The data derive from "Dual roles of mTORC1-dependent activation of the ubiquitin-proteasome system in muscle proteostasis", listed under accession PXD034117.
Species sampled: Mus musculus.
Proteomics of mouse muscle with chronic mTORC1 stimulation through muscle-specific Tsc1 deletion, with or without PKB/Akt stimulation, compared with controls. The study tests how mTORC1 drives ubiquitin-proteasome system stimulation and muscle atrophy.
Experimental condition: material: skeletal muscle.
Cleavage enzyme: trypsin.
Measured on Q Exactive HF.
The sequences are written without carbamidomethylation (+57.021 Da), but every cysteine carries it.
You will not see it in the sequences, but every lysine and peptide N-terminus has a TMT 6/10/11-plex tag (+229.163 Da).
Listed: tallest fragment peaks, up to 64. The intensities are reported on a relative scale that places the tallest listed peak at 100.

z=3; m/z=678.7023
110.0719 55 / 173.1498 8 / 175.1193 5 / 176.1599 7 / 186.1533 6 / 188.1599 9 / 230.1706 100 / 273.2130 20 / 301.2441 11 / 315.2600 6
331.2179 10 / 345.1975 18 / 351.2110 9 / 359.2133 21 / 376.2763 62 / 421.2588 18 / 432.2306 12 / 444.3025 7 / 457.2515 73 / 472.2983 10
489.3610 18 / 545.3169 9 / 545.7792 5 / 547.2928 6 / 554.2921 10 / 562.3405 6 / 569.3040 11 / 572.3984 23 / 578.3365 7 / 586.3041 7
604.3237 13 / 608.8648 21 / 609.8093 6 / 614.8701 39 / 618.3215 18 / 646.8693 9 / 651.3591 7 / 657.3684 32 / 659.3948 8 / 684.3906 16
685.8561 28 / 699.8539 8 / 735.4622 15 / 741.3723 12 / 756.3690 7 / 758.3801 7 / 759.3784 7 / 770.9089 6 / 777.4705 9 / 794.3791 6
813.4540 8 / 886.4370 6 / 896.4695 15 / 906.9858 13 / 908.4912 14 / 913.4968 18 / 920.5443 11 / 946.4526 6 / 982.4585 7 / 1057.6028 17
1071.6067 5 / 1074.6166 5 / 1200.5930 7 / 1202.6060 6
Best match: DSLRPDHGQYM(ox)IK
Chance of being right: 0.99
Modified residues: oxidation on M11
Elemental formula: C83[13C]8H146N22[15N]2O26S
Precursor error: +4.0 ppm
Bonds covered: 10 of 12
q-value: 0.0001
From protein: Titin (Ttn, A2ASS6)
Position in protein: 16559-16571
Protein's organism: Mus musculus
Residues the ladder does not order: P5-D6, H7-G8
Annotated peaks: cleaved tag 230.17 | b6 2+ 457.25 | y1 376.28 | imm. H 110.07 | p-CH4SO 3+ 657.37 | y3-CH4SO 572.40 | y2 489.36 | b1 345.20 | b9 2+ 618.32 | b6 913.50 | y7-CH4SO 1057.60 | b4-NH3 684.39 | y4-CH4SO 735.46 | b6-NH3 896.47 | b2 432.23 | y6-CH4SO 920.54 | b8 2+ 554.29 | b4 2+ 351.21 | b3 545.32 | b10 2+ 699.85 | b9-NH3 2+ 609.81 | b8-NH3 2+ 545.78